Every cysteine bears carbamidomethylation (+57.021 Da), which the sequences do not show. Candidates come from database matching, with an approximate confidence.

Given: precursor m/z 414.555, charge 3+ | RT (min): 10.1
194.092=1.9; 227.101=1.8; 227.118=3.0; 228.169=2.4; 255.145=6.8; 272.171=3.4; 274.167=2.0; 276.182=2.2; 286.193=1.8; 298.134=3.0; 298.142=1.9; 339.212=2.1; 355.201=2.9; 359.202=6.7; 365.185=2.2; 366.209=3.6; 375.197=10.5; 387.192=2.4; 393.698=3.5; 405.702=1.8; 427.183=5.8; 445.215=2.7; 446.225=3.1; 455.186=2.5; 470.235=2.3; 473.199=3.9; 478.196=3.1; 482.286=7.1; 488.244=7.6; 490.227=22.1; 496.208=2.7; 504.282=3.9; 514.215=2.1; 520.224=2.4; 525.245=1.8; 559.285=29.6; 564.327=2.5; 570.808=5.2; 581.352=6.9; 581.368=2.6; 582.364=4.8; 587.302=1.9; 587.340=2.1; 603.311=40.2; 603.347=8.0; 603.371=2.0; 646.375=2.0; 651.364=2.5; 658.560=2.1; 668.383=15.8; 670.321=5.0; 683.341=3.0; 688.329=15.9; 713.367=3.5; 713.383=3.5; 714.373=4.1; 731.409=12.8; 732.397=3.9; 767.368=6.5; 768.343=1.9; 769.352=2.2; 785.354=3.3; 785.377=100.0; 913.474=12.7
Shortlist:
  TAGVKPEAESPR - 99%
PTMs: none
Formula: C52H88N16O19
Matched intensity: 49%
Bonds covered: 8 of 11
Source protein: Phage-related protein (BruAb1_1862, Q57B10)
Protein's organism: Brucella abortus
Precursor neutral mass: 1240.643 Da
Cleavage: one end was not made by the enzyme
Fragment assignments: 227.101: int. PE, 228.169: int. VK, 255.145: y2-NH3, 272.171: y2, 298.142: int. PEA, 359.202: y3, 427.183: int. PEAE, 470.235: y4-H2O, 488.244: y4, 514.215: int. PEAES, 559.285: y5, 570.808: y11^2+, 670.321: y6-H2O, 688.329: y6, 767.368: y7-H2O, 768.343: y7-NH3, 785.377: y7, 913.474: y8

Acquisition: Taxon: Brucella abortus. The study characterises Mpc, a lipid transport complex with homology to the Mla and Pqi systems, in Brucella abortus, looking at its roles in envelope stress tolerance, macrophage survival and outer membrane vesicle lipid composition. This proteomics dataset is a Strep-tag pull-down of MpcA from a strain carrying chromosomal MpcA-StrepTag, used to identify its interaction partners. Proteins were digested with trypsin. Instrument: timsTOF Pro.